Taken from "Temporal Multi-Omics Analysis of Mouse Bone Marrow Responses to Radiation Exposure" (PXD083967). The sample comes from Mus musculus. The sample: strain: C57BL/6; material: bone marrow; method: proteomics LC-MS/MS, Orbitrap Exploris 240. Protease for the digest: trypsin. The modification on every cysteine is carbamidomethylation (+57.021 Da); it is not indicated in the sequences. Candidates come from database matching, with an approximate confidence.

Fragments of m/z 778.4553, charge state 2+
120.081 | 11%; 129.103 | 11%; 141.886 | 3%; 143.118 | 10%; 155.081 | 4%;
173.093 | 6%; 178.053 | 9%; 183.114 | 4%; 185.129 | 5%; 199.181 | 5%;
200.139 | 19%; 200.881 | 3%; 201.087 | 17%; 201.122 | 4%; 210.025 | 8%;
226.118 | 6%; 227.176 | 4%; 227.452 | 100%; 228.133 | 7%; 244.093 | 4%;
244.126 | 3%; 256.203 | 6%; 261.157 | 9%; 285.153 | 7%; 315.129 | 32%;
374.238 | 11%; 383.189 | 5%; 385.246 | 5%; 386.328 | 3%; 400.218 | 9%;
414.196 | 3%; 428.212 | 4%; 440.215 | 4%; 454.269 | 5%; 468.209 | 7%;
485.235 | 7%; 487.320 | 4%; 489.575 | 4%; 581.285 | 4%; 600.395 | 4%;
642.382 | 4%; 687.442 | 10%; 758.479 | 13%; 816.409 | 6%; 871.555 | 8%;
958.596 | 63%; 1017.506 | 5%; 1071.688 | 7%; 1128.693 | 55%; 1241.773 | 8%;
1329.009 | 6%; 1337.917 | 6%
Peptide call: AENLGISLASLLLNK [0.99]
Chemical formula: C69H122N18O22
Monoisotopic mass: 1554.8981 Da
Explained intensity: 63%
Bonds covered: 11 of 14
Protein: Porphobilinogen deaminase (Hmbs, P22907)
Organism: Mus musculus
Precursor neutral mass: 1554.896 Da
Cleavage: one end was not made by the enzyme
Stretches of unproven order: A1-E2, S10-L11, N14-K15
Annotation:
* 261.157 = y2
* 374.238 = y3
* 487.320 = y4
* 687.442 = y6
* 758.479 = y7
* 871.555 = y8
* 958.596 = y9
* 1071.688 = y10
* 1128.693 = y11
* 1241.773 = y12
* 201.087 = b2
* 315.129 = b3
* 428.212 = b4
* 485.235 = b5
* 129.103 = y1-H2O
* 244.126 = y2-NH3
* 468.209 = b5-NH3
* 581.285 = b6-NH3
* 173.093 = a2
* 400.218 = a4
* 183.114 = internal-IS-H2O
* 185.129 = internal-LA
* 199.181 = internal-LL-CO
* 200.139 = internal-NL-CO
* 201.122 = internal-IS
* 227.176 = internal-LL
* 228.133 = internal-NL
* 244.093 = internal-EN
* 285.153 = internal-NLG
* 385.246 = internal-ISLA
* 414.196 = internal-ENLG